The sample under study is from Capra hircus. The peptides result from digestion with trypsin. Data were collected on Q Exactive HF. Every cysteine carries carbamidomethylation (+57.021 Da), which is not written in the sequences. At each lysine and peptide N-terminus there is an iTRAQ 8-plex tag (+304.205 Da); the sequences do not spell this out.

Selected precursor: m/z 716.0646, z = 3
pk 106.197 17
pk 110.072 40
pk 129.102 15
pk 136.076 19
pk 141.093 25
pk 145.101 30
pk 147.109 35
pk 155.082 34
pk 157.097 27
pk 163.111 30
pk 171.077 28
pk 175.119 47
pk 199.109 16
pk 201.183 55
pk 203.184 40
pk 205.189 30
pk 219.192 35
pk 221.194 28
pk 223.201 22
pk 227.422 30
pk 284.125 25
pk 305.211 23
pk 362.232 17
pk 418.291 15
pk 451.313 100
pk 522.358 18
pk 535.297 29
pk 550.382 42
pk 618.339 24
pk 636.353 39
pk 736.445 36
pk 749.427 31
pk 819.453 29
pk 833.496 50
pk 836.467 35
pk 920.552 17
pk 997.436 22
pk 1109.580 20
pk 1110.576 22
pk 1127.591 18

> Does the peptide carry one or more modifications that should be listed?
No, there is none to report.

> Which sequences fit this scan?
  TETISFGSVSPGEVK [secure]

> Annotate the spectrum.
305.211: whole tag, 451.313: y1, 535.297: b2, 550.382: y2, 618.339: b3-H2O, 636.353: b3, 736.445: y4, 749.427: b4, 833.496: y5, 836.467: b5, 1109.580: b8-H2O, 1110.576: b8-H2O M+1, 1127.591: b8

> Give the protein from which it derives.
Protein 4.1 (A0A8C2SAP4), residues 1056 to 1070; number of other genes with the same peptide: 6.

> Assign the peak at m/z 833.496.
m/z 833.496 represents y5, namely the last 5 residues (PGEVK), charge 1+.